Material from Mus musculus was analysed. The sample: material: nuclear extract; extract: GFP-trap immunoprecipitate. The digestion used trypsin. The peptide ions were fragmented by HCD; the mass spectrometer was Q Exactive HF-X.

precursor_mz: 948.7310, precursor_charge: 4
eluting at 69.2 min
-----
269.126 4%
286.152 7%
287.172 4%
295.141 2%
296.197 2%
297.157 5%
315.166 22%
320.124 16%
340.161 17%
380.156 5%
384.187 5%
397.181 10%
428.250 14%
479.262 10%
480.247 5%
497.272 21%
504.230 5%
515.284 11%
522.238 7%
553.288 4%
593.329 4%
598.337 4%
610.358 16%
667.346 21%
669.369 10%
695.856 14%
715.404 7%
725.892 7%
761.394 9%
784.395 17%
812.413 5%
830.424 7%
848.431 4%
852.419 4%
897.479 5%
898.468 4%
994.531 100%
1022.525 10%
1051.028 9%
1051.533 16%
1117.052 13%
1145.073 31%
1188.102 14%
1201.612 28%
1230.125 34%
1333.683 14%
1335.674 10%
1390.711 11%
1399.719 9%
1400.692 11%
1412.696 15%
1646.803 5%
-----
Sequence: GDFFPPERPQQLPHGLGGIGMGLGPGGQPIDANHLSK (90%)
Modified residues: none; Mass error: -1.4 ppm; Bond coverage: 15 of 36; Protein's organism: Mus musculus
Peak annotations:
269.126  GPGG internal
286.152  ER internal
320.124  b3
340.161  PGGQ internal
384.187  y7-NH3++
553.288  y10-NH3++
598.337  y5
667.346  y13++
669.369  y6
695.856  y14++
784.395  y7
852.419  b15++
897.479  y8
994.531  y9
1022.525  b19++
1051.028  b20++
1051.533  b20++ isotope
1145.073  b22++
1201.612  b23++
1230.125  b24++
1333.683  y13
1335.674  b27++
1390.711  y14
1412.696  b12
1646.803  b14